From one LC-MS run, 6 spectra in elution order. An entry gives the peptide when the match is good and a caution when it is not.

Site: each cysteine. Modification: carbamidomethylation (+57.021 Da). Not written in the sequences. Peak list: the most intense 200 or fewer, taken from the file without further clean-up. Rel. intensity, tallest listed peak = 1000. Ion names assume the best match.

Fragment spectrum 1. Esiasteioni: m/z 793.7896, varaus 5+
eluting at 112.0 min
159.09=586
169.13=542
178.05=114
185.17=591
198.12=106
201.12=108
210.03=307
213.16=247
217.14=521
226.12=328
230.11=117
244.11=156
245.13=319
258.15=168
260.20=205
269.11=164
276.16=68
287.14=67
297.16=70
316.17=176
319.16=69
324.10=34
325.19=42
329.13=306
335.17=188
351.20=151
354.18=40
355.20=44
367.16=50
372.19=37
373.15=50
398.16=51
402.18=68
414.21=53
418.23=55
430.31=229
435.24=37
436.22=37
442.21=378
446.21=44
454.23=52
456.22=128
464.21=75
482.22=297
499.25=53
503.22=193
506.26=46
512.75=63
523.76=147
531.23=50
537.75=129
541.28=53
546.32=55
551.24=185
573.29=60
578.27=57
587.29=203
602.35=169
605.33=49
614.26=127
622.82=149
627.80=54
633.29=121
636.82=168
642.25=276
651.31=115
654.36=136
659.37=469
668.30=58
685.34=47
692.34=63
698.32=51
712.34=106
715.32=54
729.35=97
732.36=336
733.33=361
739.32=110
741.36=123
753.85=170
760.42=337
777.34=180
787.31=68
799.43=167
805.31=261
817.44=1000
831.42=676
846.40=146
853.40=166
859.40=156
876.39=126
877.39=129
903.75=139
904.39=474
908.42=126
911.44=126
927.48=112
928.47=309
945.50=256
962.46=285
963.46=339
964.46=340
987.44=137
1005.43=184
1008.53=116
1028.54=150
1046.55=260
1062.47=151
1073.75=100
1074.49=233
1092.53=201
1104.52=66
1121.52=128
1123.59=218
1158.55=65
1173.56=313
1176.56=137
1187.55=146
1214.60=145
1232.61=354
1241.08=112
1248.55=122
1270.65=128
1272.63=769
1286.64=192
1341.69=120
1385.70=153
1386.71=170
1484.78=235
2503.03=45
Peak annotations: y2 +LK = 260.20, y4 +GL = 430.31, y6 +GD = 602.35, y7 +G = 659.37, y8 +T = 760.42, y9 +G = 817.44, y10 +Q = 945.50, y11 +T = 1046.55, y13 +GE = 1232.61, b2 +VL = 213.16, b5 +PAC = 541.28, b6 +L = 654.36, b10 = 1123.59, b11 +Y = 1286.64, b12 +V = 1385.70, b13 +V = 1484.78, y9-H2O = 799.43, y10-H2O = 927.48, y10-NH3 = 928.47, y11-H2O = 1028.54, y12-NH3 = 1158.55, y13-H2O = 1214.60, y15-H2O++ = 729.35, y18-NH3++ = 911.44, b15-NH3++ = 831.42, a2 = 185.17, internal-VTG = 258.15, internal-TQG = 287.14, internal-PAC = 329.13, internal-VPPG = 351.20, internal-PEK = 355.20, internal-WGE = 373.15, internal-TGWG = 402.18, internal-LPAC = 442.21, internal-PPGTE = 482.22, internal-KDYV = 506.26, internal-PEKDY = 633.29, internal-PACLPE = 668.30, internal-PEKDYV = 732.36, imm(W) = 159.09, b12 isotope = 1386.71
Interpretation: VLPACLPEKDYVVPPGTECYVTGWGETQGTGGDGLLK selected as M+1 0.90

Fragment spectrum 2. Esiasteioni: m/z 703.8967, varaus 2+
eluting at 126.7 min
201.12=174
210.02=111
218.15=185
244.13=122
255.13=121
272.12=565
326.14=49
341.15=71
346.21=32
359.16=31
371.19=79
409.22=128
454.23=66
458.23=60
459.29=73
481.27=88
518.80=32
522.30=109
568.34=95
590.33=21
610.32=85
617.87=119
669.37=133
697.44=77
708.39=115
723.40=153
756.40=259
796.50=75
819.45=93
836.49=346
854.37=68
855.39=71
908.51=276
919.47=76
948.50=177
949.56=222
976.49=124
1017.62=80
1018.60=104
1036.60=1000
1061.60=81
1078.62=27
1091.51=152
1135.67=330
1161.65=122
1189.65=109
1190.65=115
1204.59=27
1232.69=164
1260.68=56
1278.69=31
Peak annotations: y2 +AK = 218.15, y3 +Q = 346.21, y4 +L = 459.29, y5 +E(na) = 610.32, y6 +L = 723.40, y7 +L = 836.49, y8 +I = 949.56, y9 +S = 1036.60, y9++ = 518.80, y10 +V = 1135.67, y10++ = 568.34, y11++ +V = 617.87, b3 +GDV = 272.12, b4 +V = 371.19, b5 +S = 458.23, b9 = 948.50, b10 +L = 1061.60, b11 +Q = 1189.65, b12 +A = 1260.68, y2-NH3 = 201.12, y7-NH3 = 819.45, y9-H2O = 1018.60, a3 = 244.13, a11 = 1161.65, a12 = 1232.69, b11 isotope = 1190.65
Interpretation: GDVVSILLELQAK with a sodium ion in place of a proton (+21.982 Da); the site is not settled 0.90

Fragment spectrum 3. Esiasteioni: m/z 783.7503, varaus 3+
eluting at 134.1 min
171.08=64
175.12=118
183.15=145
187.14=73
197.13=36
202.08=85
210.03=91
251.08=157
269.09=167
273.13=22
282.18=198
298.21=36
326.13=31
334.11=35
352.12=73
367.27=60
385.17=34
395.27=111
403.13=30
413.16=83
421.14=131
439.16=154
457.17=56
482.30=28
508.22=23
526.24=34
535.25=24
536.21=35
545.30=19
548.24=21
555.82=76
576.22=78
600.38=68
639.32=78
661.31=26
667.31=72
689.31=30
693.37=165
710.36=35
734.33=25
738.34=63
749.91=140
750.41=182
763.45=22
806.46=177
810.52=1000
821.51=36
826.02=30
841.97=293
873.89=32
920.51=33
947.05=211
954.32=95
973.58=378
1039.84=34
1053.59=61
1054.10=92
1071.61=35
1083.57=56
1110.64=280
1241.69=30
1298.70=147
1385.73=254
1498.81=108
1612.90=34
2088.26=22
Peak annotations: y1 +R = 175.12, y5 = 600.38, y7 +PL = 810.52, y8 +Y = 973.58, y9 +H = 1110.64, y9++ = 555.82, y10 +M = 1241.69, y11 +G = 1298.70, y12 +S = 1385.73, y12++ = 693.37, y13 +I = 1498.81, y13++ = 749.91, y14++ +L = 806.46, y15++ +A = 841.97, y17++ +PL = 947.05, b2 +DH(ox) = 269.09, b4 +TS = 457.17, b6 +PL = 667.31, b7 +A = 738.34, b2-H2O = 251.08, b3-H2O = 352.12, b4-H2O = 439.16, b5-H2O = 536.21, internal-PLA = 282.18, internal-LAL = 298.21, internal-GMH = 326.13, internal-PLAL = 395.27, internal-SGMH = 413.16, y13++ isotope = 750.41
Interpretation: DH(ox)TSPLALISGMHYPLAQLIR 0.75; alternatively none of these 0.25

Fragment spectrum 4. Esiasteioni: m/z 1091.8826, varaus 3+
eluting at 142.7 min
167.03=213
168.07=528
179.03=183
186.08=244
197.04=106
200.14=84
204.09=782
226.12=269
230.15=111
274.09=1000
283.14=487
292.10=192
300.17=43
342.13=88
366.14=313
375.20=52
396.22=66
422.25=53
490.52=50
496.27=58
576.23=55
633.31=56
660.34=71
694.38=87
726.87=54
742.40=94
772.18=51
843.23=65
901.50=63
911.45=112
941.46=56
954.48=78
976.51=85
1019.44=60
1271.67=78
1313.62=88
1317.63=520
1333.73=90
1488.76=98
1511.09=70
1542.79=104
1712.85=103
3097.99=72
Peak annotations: y4 = 496.27, y6 +FV = 742.40, y8 +YA = 976.51, y11 +PDE = 1317.63, y15 = 1712.85, b12 = 1313.62, b7-H2O = 694.38
Interpretation: LGTMPIVQQTEDVFPQGLPDEYAFVTTFK selected as M+2 0.60; alternatively none of these 0.40

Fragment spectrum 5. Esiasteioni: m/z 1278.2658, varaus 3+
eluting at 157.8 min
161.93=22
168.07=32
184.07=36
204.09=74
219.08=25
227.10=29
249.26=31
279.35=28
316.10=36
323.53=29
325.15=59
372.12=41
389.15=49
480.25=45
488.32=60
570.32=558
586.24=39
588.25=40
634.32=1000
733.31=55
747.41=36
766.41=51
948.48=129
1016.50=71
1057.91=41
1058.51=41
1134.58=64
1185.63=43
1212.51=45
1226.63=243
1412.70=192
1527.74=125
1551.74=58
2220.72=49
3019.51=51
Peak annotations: y4 = 480.25, y6 +PG = 634.32, y7 +L = 747.41, y9 +NS = 948.48, y11 +SV = 1134.58, y14 +CEQ = 1551.74, b12 = 1212.51, y6-CH4SO = 570.32, internal-MQE = 389.15
Interpretation: GSDNDASM(ox)TAFVLIAMQEASLLCEQSVNSLPGSM(ox)VK 0.30; alternatively none of these 0.70

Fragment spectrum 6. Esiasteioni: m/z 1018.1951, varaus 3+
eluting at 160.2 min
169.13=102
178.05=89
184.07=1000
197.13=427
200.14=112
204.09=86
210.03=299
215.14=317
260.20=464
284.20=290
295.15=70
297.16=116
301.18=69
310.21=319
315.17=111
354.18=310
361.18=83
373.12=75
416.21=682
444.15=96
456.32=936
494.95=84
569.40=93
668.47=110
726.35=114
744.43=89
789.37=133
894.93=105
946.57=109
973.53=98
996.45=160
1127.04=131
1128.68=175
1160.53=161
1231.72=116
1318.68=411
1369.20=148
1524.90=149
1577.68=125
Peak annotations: y2 +IK = 260.20, y4 +PV = 456.32, y5 +L = 569.40, y6 +V = 668.47, y8 +FM = 946.57, y11 +GDL = 1231.72, b3 +DAK = 315.17, b4 +T = 416.21, b18++ = 996.45, b3-H2O = 297.16, internal-VLP = 310.21, internal-PEDIRD = 726.35
Interpretation: DAKTPEDIRDGFTEMLGDLFMVLPVIK selected as M+2 0.90

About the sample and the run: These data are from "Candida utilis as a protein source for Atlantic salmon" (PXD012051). The analysed material came from Salmo salar. The sample: material: blood plasma. Digestion: trypsin. MS instrument: Q Exactive.